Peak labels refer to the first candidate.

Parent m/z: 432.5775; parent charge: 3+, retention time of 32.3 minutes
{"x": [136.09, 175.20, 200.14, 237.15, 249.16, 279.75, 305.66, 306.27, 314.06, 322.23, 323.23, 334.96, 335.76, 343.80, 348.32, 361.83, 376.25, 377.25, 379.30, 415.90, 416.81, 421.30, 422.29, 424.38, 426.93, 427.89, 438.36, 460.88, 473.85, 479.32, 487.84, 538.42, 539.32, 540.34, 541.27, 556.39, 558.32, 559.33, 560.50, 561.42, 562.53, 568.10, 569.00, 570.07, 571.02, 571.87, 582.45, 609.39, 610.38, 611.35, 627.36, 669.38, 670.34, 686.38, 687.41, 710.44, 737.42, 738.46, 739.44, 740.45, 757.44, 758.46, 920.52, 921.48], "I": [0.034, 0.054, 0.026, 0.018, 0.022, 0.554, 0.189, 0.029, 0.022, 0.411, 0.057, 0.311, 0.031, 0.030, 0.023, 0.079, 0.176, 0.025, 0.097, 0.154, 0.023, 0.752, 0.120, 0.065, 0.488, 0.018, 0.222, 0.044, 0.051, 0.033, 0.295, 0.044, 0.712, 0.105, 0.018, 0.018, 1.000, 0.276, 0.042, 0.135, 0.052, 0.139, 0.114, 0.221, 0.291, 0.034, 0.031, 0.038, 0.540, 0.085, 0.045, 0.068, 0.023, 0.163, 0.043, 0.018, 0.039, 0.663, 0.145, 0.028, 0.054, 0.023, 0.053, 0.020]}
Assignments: 136.09 [immonium Y]; 175.20 [y1]; 279.75 [y4^2]; 305.66 [b3^2]; 322.23 [y2]; 343.80 [y5^2]; 348.32 [a1]; 376.25 [b1]; 377.25 [b1 iso1]; 379.30 [y6^2]; 421.30 [y3]; 422.29 [y3 iso1]; 426.93 [precursor-H2O^3]; 438.36 [b5^2]; 460.88 [y7^2]; 487.84 [b6^2]; 539.32 [b2]; 540.34 [b2 iso1]; 558.32 [y4]; 559.33 [y4 iso1]; 561.42 [b7^2]; 582.45 [a3]; 610.38 [b3]; 611.35 [b3 iso1]; 669.38 [y5-NH3]; 670.34 [y5-NH3 iso1]; 686.38 [y5]; 687.41 [y5 iso1]; 738.46 [b4]; 739.44 [b4 iso1]; 757.44 [y6]; 758.46 [y6 iso1]; 920.52 [y7]; 921.48 [y7 iso1]
Assignment: (tmtpro)-AYAQHVFR
ID confidence: near certain
Next best: none
Calculated monoisotopic mass: 1294.7107 Da
Mass error: -0.0 ppm
Bond coverage: 7 of 7
Measured neutral mass: 1294.711 Da

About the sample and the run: Origin (species): Homo sapiens. Sample details: material: retina (macular punch inferior to fovea); mixed in multiplex: post-mortem interval 12 h and 18 h, 7 donors; fraction: high pH fraction 27% acetonitrile. Protein digestion was performed with trypsin. Spectra were recorded on Orbitrap Eclipse using CID fragmentation. Fragment m/z values are accurate only to about 0.5.